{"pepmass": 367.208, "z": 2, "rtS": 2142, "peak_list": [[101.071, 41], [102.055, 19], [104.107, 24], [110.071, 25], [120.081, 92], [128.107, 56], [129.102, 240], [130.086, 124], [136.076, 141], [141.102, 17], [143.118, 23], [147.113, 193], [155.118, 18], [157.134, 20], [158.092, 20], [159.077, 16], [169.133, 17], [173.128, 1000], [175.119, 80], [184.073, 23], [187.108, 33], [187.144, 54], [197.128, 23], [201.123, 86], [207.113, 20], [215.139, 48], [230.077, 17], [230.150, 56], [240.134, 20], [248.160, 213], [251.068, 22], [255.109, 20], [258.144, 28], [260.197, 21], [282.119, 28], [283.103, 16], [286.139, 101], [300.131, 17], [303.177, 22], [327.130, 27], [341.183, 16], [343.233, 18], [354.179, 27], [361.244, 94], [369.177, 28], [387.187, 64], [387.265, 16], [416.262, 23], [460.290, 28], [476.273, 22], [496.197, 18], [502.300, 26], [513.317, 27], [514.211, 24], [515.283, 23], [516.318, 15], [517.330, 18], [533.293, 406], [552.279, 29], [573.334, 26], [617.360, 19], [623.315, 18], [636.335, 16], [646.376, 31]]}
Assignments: {"y1 +K": 147.113, "y2 +T": 248.160, "y3 +L": 361.244, "y4 +D": 476.273, "y5 +G": 533.293, "y6 +L": 646.376, "b2 +SL": 201.123, "b3 +G": 258.144, "y1-H2O": 129.102, "y1-NH3": 130.086, "y3-H2O": 343.233, "y5-H2O": 515.283, "b3-H2O": 240.134, "a2": 173.128, "a3": 230.150, "int(LT-CO)": 187.144, "int(LT-H2O)": 197.128, "int(LT)": 215.139, "int(LGD)": 286.139, "int(GDLT)": 387.187}
Candidate sequences:
1. SLGDLTK: firm
Elemental formula: C31H56N8O12
Source protein: Protein disulfide-isomerase (D9Q98_003710, A0A9D4YZ20)
Residues: 472-478
Neutral mass: 732.401 Da

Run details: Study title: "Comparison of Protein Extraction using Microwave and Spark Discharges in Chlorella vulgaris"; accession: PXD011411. Taxonomy: Chlorella vulgaris. The digestion used trypsin. The mass spectrometer used was Q Exactive, with HCD as the fragmentation method.